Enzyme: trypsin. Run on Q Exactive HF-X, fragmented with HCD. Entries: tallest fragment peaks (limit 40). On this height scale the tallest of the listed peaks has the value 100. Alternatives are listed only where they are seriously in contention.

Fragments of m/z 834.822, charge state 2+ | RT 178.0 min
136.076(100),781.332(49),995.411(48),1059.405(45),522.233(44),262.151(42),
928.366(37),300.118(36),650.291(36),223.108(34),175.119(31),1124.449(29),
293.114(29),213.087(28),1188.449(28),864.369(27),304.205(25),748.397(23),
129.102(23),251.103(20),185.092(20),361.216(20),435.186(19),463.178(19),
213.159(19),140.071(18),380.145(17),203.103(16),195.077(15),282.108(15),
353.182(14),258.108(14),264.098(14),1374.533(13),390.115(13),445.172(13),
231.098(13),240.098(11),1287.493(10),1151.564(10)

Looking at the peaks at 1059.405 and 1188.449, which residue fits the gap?
A gap of 129.044 fits glutamate (E), residue mass 129.043.

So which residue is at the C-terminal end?
The residue is arginine (R).

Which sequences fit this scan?
ETSYEMM(ox)MQC(cm)VSR
Certainty: near certain, 98%
Other contenders: none found

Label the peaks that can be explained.
  136.076 imm. Y
  175.119 y1
  203.103 a2
  213.087 b2-H2O
  223.108 int. SY-CO
  231.098 b2
  251.103 int. SY
  262.151 y2
  293.114 int. YE
  300.118 b3-H2O
  361.216 y3
  380.145 int. SYE
  463.178 b4-H2O
  522.233 y4
  650.291 y5
  781.332 y6
  864.369 y7-CH4SO
  928.366 y7
  995.411 y8-CH4SO
  1059.405 y8
  1124.449 y9-CH4SO
  1188.449 y9

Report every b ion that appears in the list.
b2.